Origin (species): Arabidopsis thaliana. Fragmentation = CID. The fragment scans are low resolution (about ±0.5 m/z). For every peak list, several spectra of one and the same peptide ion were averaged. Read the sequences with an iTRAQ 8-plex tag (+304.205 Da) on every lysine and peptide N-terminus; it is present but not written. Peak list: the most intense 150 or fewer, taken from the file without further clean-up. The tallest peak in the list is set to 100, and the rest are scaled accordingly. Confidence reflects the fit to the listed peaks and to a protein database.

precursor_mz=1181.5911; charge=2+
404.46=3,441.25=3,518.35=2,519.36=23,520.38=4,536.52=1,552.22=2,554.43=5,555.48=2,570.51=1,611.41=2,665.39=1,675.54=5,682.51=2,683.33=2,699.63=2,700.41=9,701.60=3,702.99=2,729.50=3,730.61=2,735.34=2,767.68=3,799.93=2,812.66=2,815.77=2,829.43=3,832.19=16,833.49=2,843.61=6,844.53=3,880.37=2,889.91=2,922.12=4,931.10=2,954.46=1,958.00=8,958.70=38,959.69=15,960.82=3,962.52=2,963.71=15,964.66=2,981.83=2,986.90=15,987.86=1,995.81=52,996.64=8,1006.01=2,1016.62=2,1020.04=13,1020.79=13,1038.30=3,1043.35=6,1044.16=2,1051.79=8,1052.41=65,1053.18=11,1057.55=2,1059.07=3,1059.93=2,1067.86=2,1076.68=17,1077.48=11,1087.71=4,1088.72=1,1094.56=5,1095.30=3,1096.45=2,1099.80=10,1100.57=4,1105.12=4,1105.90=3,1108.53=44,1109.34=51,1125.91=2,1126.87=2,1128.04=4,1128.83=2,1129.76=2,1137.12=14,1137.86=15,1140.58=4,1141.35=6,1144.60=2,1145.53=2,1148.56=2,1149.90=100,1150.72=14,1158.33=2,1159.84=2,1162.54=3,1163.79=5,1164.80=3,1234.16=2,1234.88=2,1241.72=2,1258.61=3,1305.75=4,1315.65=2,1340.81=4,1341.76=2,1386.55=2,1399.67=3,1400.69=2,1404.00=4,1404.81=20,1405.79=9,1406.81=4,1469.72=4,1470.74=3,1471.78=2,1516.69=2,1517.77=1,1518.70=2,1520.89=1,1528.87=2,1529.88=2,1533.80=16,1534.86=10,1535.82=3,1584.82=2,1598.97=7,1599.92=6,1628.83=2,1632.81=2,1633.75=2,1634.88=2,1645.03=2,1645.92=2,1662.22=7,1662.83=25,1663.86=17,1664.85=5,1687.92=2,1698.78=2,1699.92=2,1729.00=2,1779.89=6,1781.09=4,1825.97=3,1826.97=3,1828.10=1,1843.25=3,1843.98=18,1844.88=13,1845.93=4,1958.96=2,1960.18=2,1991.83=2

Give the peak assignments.
| m/z | ion |
|---|---|
| 700.41 | y7 |
| 829.43 | y8 |
| 1843.98 | y17 |
| 1958.96 | y18 |
| 404.46 | b1 |
| 519.36 | b2 |
| 675.54 | b3 |
| 843.61 | b5 |
| 1087.71 | b7 |
| 1305.75 | b9 |
| 1533.80 | b11 |
| 1662.83 | b12 |
| 832.19 | b12^2+ |
| 995.81 | b15^2+ |
| 1052.41 | b16^2+ |
| 1108.53 | b17^2+ |
| 1137.12 | b18^2+ |
| 1825.97 | y17-18 |
| 1099.80 | b17-18^2+ |
| 958.70 | y9 or b6 |
| 1404.81 | y13 or b10 |
| 520.38 | b2 13C |
| 701.60 | y7 13C |
| 844.53 | b5 13C |
| 1088.72 | b7 13C |
| 1534.86 | b11 13C |
| 1663.86 | b12 13C |
| 1844.88 | y17 13C |

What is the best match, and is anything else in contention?
VDRPADEM(ox)AVEEPTEIIGA
Certainty: secure, 99%